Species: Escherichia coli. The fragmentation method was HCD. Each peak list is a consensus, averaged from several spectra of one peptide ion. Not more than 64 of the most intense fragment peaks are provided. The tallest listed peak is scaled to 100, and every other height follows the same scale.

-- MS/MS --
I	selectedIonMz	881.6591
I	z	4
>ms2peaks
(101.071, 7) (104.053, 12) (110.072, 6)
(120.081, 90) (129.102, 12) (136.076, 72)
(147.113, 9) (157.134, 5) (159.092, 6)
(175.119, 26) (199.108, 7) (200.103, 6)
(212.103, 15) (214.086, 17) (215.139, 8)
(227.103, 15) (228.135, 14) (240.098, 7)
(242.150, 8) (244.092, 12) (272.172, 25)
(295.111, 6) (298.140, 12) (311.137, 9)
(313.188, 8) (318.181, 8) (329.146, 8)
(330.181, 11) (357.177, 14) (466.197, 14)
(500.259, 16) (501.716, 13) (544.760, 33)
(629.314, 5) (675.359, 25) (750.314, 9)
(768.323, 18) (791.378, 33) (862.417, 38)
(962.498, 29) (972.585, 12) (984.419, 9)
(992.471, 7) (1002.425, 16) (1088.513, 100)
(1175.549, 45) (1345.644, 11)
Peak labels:
- 1088.513: y9
- 120.081: imm. F
- 136.076: imm. Y
- 1175.549: y10
- 862.417: y7
- 544.760: y9++
- 791.378: y6
- 175.119: y1
- 272.172: y2
- 768.323: b7
- 500.259: y4
- 1002.425: b9
- 212.103: internal-NP
- 227.103: internal-PE
- 357.177: internal-DAGL
- 104.053: imm. M
- 244.092: internal-DAG
- 298.140: internal-PEA
- 1345.644: y12
- 984.419: b9-H2O
- 750.314: b7-H2O
- 311.137: internal-EQA-H2O
- 242.150: internal-AGL
- 313.188: internal-QAI
- 329.146: internal-EQA
- 101.071: imm. Q
- 199.108: internal-PE-CO
- 295.111: b2
- 200.103: internal-QA
Putative peptide: FM[Oxidation]SDASIYAFLSMEQAIADAGLSPEAYQNNPR, 90%
Mods: oxidation on M2; Molecular formula: C154H231N39O52S2; Calculated mass: 3522.6072 Da; Bond coverage: 11 of 31